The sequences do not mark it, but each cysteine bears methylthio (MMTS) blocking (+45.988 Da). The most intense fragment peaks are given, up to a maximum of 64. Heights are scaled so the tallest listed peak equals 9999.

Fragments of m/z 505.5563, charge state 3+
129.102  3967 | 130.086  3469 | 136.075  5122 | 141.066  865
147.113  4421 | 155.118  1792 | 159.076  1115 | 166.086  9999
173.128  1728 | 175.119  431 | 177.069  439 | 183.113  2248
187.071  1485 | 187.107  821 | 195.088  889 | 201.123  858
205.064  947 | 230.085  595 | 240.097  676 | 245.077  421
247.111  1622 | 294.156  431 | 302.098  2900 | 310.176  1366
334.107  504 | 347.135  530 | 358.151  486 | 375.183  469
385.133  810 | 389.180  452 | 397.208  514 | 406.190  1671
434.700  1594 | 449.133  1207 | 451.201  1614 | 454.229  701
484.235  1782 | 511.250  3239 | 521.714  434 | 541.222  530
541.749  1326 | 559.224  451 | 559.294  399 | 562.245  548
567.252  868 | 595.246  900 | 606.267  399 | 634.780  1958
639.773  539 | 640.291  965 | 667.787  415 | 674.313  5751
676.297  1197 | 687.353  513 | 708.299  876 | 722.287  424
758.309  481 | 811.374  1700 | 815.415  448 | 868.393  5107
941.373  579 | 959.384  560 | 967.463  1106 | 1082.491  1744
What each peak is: 147.113 = y1 +K; 310.176 = y2 +Y; 397.208 = y3 +S; 454.229 = y4 +G; 511.250 = y5 +G; 674.313 = y6 +Y; 811.374 = y7 +H; 406.190 = y7^2; 868.393 = y8 +G; 434.700 = y8^2; 967.463 = y9 +V; 484.235 = y9^2; 1082.491 = y10 +D; 541.749 = y10^2; 606.267 = y11^2 +E; 634.780 = y12^2 +G; 708.299 = y13^2 +M[Oxidation]; 247.111 = b2 +VM[Oxidation]; 129.102 = y1-18; 130.086 = y1-17; 676.297 = y13-64^2; 183.113 = b2-64; 640.291 = b7-64; 159.076 = internal GE-28; 177.069 = internal M[Oxidation]G-28; 187.071 = internal GE; 195.088 = internal GH; 205.064 = internal M[Oxidation]G; 245.077 = internal ED; 294.156 = internal VGH; 302.098 = internal GED; 334.107 = internal M[Oxidation]GE; 358.151 = internal GHY; 449.133 = internal M[Oxidation]GED; 136.075 = Imm-Y
Peptide matches: {"VM[Oxidation]GEDVGHYGGSYK": "99%"}
Modified residues: oxidation on M2 | Chemical formula: C65H95N17O23S | Theoretical neutral mass: 1513.6507 Da | Share of listed intensity explained: 69% | Cleavages seen: 13 of 13 | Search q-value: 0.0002 | Species: Marchantia polymorpha | Precursor neutral mass: 1513.647 Da | Termini: one end was not made by the enzyme | Stretches of unproven order: none

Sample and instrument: Organism(s): Marchantia polymorpha. Protein digestion was performed with trypsin. The measurements used Orbitrap Exploris 480 as the mass spectrometer and HCD for fragmentation.